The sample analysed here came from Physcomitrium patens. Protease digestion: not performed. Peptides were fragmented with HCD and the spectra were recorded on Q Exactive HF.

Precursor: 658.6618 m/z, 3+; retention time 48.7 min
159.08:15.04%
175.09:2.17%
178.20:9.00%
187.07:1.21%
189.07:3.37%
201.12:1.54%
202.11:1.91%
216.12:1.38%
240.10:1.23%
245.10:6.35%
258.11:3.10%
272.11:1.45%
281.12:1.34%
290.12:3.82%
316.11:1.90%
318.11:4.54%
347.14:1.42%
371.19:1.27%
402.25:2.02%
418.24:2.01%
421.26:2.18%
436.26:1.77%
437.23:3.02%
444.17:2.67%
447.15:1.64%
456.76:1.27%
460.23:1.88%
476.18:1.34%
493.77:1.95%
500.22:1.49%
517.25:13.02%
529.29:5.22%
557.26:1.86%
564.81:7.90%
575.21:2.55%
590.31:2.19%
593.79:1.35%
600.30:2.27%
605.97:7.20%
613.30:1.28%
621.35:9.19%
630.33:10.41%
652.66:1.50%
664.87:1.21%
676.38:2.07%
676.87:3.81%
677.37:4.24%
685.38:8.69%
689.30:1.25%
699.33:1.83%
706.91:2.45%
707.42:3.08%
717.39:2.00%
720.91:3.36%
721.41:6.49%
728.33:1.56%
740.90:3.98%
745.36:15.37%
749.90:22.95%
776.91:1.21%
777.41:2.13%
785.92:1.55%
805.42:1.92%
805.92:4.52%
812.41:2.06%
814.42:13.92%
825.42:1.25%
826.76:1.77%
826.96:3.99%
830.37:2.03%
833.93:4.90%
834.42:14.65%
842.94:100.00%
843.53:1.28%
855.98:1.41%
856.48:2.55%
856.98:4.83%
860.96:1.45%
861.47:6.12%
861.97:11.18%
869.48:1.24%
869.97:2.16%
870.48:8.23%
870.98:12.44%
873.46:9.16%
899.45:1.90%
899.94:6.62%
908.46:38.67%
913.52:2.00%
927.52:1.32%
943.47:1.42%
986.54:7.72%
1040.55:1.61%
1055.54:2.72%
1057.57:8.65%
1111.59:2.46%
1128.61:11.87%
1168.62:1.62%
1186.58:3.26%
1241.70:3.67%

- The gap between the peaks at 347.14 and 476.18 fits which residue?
  For a gap of 129.04, the match is glutamate (E), with residue mass 129.04.

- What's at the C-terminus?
  Asparagine [N].

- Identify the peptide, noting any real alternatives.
    SAMGEEQIAALKDIGGRNN (firm)

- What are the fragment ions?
  202.11	y(3)²⁺
460.23	y(4)
517.25	y(5)
630.33	y(6)
745.36	y(7)
873.46	y(8)
437.23	y(8)²⁺
986.54	y(9)
493.77	y(9)²⁺
1057.57	y(10)
529.29	y(10)²⁺
1128.61	y(11)
564.81	y(11)²⁺
1241.70	y(12)
621.35	y(12)²⁺
685.38	y(13)²⁺
749.90	y(14)²⁺
814.42	y(15)²⁺
842.94	y(16)²⁺
908.46	y(17)²⁺
605.97	y(17)³⁺
159.08	b(2)
290.12	b(3)
347.14	b(4)
476.18	b(5)
500.22	y(5)-NH3
613.30	y(6)-NH3
728.33	y(7)-NH3
1040.55	y(10)-NH3
1111.59	y(11)-NH3
676.38	y(13)-H2O²⁺
676.87	y(13)-NH3²⁺
740.90	y(14)-H2O²⁺
805.42	y(15)-H2O²⁺
805.92	y(15)-NH3²⁺
833.93	y(16)-H2O²⁺
834.42	y(16)-NH3²⁺
899.45	y(17)-H2O²⁺
899.94	y(17)-NH3²⁺
272.11	b(3)-H2O
652.66	prec-H2O³⁺
187.07	internal GE
189.07	internal MG
240.10	internal EQ-H2O
258.11	internal EQ
316.11	internal GEE
318.11	internal MGE
371.19	internal EQI
444.17	internal GEEQ
447.15	internal MGEE
677.37	y(13)-NH3²⁺ 13C